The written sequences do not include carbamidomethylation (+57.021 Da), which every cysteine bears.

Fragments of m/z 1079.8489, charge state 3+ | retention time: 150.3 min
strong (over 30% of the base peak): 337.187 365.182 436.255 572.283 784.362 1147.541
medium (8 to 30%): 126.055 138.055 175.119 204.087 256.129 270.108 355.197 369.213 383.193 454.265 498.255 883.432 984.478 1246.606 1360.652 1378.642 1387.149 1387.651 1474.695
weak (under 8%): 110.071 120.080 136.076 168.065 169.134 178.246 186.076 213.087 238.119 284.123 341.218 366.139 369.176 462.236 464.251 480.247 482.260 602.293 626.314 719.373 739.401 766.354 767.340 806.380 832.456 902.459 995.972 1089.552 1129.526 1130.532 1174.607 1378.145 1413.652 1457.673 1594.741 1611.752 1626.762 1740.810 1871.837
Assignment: VPDGLPSALEQ[-17.0265]LYMEHNNVYTVPDSYFR - 0.65 or none of these - 0.35
Neutral mass: 3236.525 Da
Peak labels: imm H (110.07), imm F (120.08), imm Y (136.08), a2 (169.13), y1 (175.12), int PD (213.09), int PSA-H2O (238.12), int PSA (256.13), int PDG (270.11), int GLPS (355.20), b4 (369.18), int LPSA (369.21), int PDGL (383.19), a5 (454.27), b5-H2O (464.25), int PDGLP (480.25), b5 (482.26), int PSALE (498.26), y4 (572.28), b8-H2O (719.37), y6-H2O (766.35), y6-NH3 (767.34), y6 (784.36), y13^2 (806.38), b9-H2O (832.46), y7 (883.43), y8 (984.48), y9-H2O (1129.53), y9-H2O iso1 (1130.53), y9 (1147.54), y10 (1246.61), y11 (1360.65), y23^2 (1378.64), y12-NH3 (1457.67), y12 (1474.70), y13-NH3 (1594.74), y13 (1611.75), b15 (1626.76), y14 (1740.81), y15 (1871.84)

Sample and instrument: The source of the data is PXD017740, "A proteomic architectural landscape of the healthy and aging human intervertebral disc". Sample organism: Homo sapiens. Spatial proteomics of human lumbar intervertebral discs from a young and an aged cadaver, sampling 11 locations (outer and inner annulus fibrosus, nucleus pulposus and transition zone) across three disc levels to build a reference proteome and describe age-related changes. The sample: material: intervertebral disc; extract: 4M guanidine hydrochloride extract, tryptic peptides; fraction: high pH reversed-phase fraction 2. Proteins were proteolysed with trypsin. MS2 spectra: HCD, acquired on Orbitrap Fusion Lumos.